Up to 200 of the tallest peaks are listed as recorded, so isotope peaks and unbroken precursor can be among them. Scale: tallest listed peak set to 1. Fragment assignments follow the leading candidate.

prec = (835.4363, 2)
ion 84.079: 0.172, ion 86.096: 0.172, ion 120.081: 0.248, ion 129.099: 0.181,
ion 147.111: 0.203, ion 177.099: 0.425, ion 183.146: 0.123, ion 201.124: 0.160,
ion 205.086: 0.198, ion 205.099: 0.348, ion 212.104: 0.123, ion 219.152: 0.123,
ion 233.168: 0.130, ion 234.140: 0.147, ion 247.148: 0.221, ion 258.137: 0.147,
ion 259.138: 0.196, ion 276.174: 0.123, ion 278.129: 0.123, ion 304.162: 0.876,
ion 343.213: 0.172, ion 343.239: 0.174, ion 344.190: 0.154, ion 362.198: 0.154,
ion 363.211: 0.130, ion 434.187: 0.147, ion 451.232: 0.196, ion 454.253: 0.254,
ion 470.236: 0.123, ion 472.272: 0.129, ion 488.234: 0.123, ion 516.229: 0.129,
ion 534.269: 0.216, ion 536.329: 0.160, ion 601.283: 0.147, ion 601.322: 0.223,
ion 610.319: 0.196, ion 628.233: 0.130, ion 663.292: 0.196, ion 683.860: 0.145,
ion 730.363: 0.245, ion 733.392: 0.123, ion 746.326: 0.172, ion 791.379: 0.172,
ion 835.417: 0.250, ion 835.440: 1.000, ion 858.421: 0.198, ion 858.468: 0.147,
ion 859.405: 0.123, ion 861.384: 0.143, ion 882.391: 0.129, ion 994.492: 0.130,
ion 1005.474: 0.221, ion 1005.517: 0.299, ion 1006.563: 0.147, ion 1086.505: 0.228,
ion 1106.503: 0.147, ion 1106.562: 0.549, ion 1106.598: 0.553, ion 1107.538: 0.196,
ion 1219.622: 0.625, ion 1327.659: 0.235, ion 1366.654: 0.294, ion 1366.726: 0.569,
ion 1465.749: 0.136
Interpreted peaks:
y1 +K	147.11
y3 +PV	343.24
y4 +E	472.27
y5 +E	601.32
y6 +E	730.36
y7 +K	858.47
y8 +F	1005.52
y9 +T	1106.56
y10++ +I	610.32
y11 +F	1366.73
y11++	683.86
y12++ +V	733.39
b2 +GF	205.10
b3 +V	304.16
b4 +F	451.23
b11	1327.66
a2	177.10
a3	276.17
prec++	835.44
KEEE internal	516.23
K-NH3 immonium	84.08
L/I immonium	86.10
F immonium	120.08
Match: GFVFITFKEEEPVK [near certain]
Elemental formula: C81H120N16O22 | Monoisotopic mass: 1668.8763 Da | Precursor mass error: -10.9 ppm | Matched intensity: 47% | Bonds covered: 11 of 13 | Source protein: Heterogeneous nuclear ribonucleoprotein A/B (HNRNPAB, Q99729) | Position in protein: 196-209 | Organism: Homo sapiens | Neutral mass: 1668.858 Da

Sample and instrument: Sample organism: Homo sapiens. Tryptic digest of 4 µg cell lysate injected directly onto a 2 m, 100 µm i.d. monolithic silica C18 capillary column; 8 h gradient at 500 nL/min; TripleTOF 5600. The sample: strain: 201B7 induced pluripotent stem cell line (passage 32); material: cell lysate tryptic digest. Proteolytic enzyme: trypsin. Data were collected on TripleTOF 5600.